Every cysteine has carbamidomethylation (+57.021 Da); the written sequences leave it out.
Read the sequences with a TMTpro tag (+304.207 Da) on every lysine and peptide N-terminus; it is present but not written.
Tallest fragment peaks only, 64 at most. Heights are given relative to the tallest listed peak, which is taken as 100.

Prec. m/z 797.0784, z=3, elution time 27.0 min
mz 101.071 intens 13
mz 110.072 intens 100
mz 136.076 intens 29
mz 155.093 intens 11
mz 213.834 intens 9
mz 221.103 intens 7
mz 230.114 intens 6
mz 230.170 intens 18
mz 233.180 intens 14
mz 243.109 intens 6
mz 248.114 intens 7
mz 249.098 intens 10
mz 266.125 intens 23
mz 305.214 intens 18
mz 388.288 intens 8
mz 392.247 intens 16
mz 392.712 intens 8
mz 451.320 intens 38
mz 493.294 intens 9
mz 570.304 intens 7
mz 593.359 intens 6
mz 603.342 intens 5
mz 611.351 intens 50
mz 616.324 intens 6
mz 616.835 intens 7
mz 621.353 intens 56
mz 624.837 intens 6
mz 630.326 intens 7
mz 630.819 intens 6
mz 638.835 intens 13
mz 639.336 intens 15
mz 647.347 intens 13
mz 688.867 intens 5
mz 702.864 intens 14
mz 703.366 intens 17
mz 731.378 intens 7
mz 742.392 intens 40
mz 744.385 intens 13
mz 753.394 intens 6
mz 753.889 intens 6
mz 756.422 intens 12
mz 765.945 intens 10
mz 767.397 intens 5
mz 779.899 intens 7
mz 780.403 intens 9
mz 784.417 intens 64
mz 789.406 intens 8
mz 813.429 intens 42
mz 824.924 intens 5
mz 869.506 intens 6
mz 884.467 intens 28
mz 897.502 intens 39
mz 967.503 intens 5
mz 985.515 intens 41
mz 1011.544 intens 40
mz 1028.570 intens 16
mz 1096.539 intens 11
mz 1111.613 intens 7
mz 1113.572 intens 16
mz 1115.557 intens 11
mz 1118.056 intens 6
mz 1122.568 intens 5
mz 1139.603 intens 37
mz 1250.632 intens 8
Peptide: STQYLNQHQTAAMCK
Estimated probability: 0.99
Lower-ranked matches: none
Modified residues: only the fixed ones | Molecular formula: C89[13C]14H167N25[15N]4O31S2 | Calculated monoisotopic mass: 2388.2175 Da | Cleavages seen: 14 of 14 | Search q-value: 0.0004 | From protein: Poly(ADP-ribose) glycohydrolase (PARG, Q86W56) | Protein positions: 142-156 | Protein's organism: Homo sapiens | Measured neutral mass: 2388.213 Da
Ions assigned:
  101.071 immonium Q
  110.072 immonium H
  136.076 immonium Y
  230.114 TQ internal
  243.109 NQ internal
  266.125 QH internal
  305.214 whole tag
  392.247 b1
  451.320 y1
  493.294 b2
  593.359 a3
  603.342 b3-18
  611.351 y2
  621.353 b3
  630.326 b8-17^2+
  638.835 b8^2+
  639.336 b8^2+ isotope
  702.864 b9^2+
  703.366 b9^2+ isotope
  742.392 y3
  744.385 b10-18^2+
  753.394 b10^2+
  753.889 b10^2+ isotope
  756.422 a4
  767.397 b4-17
  779.899 b11-18^2+
  780.403 b11-18^2+ isotope
  784.417 b4
  813.429 y4
  869.506 a5
  884.467 y5
  897.502 b5
  967.503 y6-18
  985.515 y6
  1011.544 b6
  1096.539 y7-17
  1111.613 a7
  1113.572 y7
  1122.568 b7-17
  1139.603 b7
  1250.632 y8

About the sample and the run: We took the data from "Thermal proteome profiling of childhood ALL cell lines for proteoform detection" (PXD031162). Sampled organism(s): Homo sapiens. Experimental condition: material: cells; health: childhood B cell precursor acute lymphoblastic leukemia; extract: soluble protein after heat treatment; fraction: 56. The protein sample was treated with trypsin for digestion. Data were collected with HCD fragmentation on Q Exactive HF.